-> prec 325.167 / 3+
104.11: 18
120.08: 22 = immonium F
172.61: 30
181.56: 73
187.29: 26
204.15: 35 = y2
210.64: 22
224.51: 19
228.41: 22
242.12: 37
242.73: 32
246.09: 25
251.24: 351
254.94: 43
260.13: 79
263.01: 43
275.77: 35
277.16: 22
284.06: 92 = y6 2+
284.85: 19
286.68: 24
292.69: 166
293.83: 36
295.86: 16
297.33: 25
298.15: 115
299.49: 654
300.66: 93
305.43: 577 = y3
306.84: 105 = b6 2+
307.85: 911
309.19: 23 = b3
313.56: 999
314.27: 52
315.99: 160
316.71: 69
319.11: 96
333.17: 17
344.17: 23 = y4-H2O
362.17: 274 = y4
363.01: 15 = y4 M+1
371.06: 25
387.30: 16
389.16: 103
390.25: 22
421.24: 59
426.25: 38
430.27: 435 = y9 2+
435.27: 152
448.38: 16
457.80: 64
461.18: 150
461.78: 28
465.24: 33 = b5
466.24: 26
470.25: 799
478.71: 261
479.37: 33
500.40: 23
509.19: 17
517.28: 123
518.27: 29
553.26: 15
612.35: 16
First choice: NGHVGFGTGK (confidence 99%)
Monoisotopic mass: 972.4777 Da
Backbone bonds with an ion: 7 of 9
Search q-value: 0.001
From protein: Small ribosomal subunit protein uS5 (rpsE, P21467)
Protein positions: 43-52
Species: Bacillus subtilis

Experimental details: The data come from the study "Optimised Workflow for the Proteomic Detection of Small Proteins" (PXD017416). The sample was prepared from Bacillus subtilis subsp. subtilis str. 168. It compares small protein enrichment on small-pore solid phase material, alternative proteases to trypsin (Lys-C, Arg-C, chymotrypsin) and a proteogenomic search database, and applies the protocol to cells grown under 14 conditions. The sample: strain: 168 trp+; material: cells; extract: Lys-C digest; method: LTQ Orbitrap Elite, CID. Proteins were proteolysed with trypsin. Fragmentation | CID. Fragments were measured at unit resolution, so match them within 0.5 m/z.